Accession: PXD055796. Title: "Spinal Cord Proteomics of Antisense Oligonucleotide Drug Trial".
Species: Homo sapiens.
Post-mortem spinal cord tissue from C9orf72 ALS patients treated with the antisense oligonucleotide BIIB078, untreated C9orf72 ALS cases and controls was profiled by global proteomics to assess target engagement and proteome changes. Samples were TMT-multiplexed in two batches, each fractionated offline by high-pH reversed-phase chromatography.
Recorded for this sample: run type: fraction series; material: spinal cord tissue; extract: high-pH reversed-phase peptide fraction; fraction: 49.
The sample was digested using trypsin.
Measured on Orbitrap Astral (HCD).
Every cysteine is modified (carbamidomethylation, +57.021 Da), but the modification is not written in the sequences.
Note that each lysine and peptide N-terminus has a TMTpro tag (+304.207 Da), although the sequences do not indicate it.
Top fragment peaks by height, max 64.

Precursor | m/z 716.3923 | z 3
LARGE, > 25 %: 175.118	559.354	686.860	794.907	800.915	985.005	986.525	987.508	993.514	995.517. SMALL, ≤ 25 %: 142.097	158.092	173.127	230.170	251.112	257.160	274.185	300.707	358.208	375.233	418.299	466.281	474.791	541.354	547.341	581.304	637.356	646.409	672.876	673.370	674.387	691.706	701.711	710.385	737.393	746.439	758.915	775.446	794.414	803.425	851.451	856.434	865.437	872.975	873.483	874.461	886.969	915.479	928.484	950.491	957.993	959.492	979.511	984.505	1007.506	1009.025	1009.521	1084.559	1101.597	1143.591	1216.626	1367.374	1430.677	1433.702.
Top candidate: LEVERDNLAQ(+0.98)DLATVR
Confidence in the match: almost certain, 99%
Modifications: deamidation on Q10; Molecular formula: C85[13C]7H156N24[15N]2O32; Calculated monoisotopic mass: 2146.1555 Da; Intensity explained: 58%; Backbone bonds with an ion: 14 of 15; Precursor neutral mass: 2146.155 Da; Order not fixed by the main ion series: N7-L8
Annotated peaks:
  175.118 y1 +R
  274.185 y2 +V
  375.233 y3 +T
  559.354 y5 +LA
  674.387 y6 +D
  803.425 y7 +Q(+0.98)
  874.461 y8 +A
  1101.597 y10 +NL
  1216.626 y11 +D
  686.860 y12^2 +R
  800.915 y14^2 +VE
  865.437 y15^2 +E
  418.299 b1 +L
  547.341 b2 +E
  646.409 b3 +V
  775.446 b4 +E
  466.281 b5^2 +R
  637.356 b8^2 +DNL
  672.876 b9^2 +A
  737.393 b10^2 +Q(+0.98)
  794.907 b11^2 +D
  851.451 b12^2 +L
  886.969 b13^2 +A
  158.092 y1-NH3
  257.160 y2-NH3
  358.208 y3-NH3
  541.354 y5-H2O
  1084.559 y10-NH3
  856.434 y15-H2O^2
  1143.591 b7-NH3
  928.484 b14-H2O^2
  710.385 precursor-H2O^3